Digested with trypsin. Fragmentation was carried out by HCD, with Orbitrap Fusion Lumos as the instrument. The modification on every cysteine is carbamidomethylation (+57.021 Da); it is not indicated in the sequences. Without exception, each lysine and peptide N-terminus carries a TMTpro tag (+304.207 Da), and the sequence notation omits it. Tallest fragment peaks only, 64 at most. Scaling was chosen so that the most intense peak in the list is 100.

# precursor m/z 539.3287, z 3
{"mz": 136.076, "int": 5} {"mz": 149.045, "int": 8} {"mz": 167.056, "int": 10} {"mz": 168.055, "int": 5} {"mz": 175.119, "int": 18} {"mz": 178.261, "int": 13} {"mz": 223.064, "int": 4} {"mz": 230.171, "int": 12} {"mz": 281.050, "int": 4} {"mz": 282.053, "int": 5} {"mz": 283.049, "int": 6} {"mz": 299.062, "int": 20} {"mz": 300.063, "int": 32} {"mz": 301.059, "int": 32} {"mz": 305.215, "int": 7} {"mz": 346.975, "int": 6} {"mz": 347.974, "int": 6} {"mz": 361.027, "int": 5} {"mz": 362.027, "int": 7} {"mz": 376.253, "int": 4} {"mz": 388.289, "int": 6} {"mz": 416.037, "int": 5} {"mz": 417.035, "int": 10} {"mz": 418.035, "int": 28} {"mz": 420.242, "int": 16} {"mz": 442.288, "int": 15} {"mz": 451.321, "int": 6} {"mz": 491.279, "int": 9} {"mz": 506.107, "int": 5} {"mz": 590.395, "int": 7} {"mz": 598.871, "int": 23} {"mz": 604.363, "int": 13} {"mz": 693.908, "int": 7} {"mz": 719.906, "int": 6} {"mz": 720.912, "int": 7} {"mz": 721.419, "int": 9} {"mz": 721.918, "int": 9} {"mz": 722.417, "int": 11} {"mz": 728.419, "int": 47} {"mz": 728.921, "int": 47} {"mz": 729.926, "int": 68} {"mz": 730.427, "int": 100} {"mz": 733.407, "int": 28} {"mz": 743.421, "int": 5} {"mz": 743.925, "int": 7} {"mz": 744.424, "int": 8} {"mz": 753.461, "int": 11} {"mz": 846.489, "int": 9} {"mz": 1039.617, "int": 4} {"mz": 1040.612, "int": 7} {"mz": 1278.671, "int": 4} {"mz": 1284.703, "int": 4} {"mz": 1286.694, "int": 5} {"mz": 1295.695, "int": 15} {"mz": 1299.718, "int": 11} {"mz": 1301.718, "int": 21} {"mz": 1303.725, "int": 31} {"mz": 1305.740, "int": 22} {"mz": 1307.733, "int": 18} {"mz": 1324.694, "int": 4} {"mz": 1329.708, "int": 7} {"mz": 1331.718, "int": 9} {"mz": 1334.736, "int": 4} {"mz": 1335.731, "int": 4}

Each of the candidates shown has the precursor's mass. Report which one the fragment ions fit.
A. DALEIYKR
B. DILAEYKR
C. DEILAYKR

Answer: A

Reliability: confident, 99%
Interpreted peaks: Imm-Y at 136.076, y1 at 175.119, whole tag at 305.215, b1 at 420.242, y4^2+ at 442.288, b2 at 491.279, y2-NH3 at 590.395, y7^2+ at 598.871, b3 at 604.363, b4 at 733.407, y3-NH3 at 753.461, b5 at 846.489